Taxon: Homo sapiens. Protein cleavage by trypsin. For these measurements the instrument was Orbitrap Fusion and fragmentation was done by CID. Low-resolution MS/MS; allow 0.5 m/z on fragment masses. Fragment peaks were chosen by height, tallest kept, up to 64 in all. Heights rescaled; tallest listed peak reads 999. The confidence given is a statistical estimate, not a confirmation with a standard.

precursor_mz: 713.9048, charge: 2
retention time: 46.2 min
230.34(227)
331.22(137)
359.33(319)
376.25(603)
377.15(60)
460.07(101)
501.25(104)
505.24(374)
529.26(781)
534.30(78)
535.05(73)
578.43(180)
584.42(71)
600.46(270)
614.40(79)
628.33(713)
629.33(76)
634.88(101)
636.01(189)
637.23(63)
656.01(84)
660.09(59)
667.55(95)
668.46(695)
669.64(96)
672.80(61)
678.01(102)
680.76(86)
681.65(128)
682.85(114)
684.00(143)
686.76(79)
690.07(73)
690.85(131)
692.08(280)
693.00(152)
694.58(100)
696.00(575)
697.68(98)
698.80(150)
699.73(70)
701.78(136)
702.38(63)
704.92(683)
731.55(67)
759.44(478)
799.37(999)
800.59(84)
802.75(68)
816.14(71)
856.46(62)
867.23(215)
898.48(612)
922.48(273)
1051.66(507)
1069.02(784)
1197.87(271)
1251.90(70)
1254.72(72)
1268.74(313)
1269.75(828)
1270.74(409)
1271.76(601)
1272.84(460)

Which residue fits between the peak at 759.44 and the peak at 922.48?
Gap 163.04: tyrosine (Y), residue mass 163.06.

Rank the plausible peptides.
1) (+229.16)-EK(+42.01)VMYEK(+229.16)	99%

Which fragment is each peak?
[(331.22, "a(1)"), (359.33, "b(1)"), (376.25, "y(1)"), (377.15, "y(1) 13C"), (501.25, "a(2)"), (505.24, "y(2)"), (529.26, "b(2)"), (600.46, "a(3)"), (628.33, "b(3)"), (629.33, "b(3) 13C"), (668.46, "y(3)"), (669.64, "y(3) 13C"), (704.92, "p-H2O²⁺"), (731.55, "a(4)"), (759.44, "b(4)"), (799.37, "y(4)"), (898.48, "y(5)"), (922.48, "b(5)"), (1051.66, "b(6)")]

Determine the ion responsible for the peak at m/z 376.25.
At m/z 376.25: y(1), corresponding to the last residue (K), charge 1+.